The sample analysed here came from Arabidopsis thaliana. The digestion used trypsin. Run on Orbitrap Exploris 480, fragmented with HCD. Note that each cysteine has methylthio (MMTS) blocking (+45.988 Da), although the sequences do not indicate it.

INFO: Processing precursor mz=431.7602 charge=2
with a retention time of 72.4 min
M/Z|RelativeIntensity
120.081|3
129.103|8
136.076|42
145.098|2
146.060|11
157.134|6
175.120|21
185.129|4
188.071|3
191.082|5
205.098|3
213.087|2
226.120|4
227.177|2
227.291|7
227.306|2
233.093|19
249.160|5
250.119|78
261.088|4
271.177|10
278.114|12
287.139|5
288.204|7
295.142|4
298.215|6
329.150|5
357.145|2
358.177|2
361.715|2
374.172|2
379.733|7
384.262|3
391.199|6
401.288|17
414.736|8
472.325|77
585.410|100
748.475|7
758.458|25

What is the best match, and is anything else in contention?
NYLALIR (confidence 99%)

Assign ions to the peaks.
{"585.410": "y5", "250.119": "a2", "472.325": "y4", "136.076": "imm. Y", "175.120": "y1", "401.288": "y3", "278.114": "b2", "271.177": "y2-NH3", "288.204": "y2", "748.475": "y6", "391.199": "b3", "298.215": "LAL internal", "157.134": "LA-CO internal", "185.129": "LA internal", "261.088": "b2-NH3", "384.262": "y3-NH3", "374.172": "b3-NH3", "227.177": "LI internal"}

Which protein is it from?
Ubiquitin-like modifier-activating enzyme atg7 (ATG7, Q94CD5), residues 252 to 258 (other genes whose proteins hold it: 2).

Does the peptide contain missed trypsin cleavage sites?
None were missed.

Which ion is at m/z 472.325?
Ion y4 is the peak at m/z 472.325: the last 4 residues (ALIR), charge 1+.

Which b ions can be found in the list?
b2 and b3.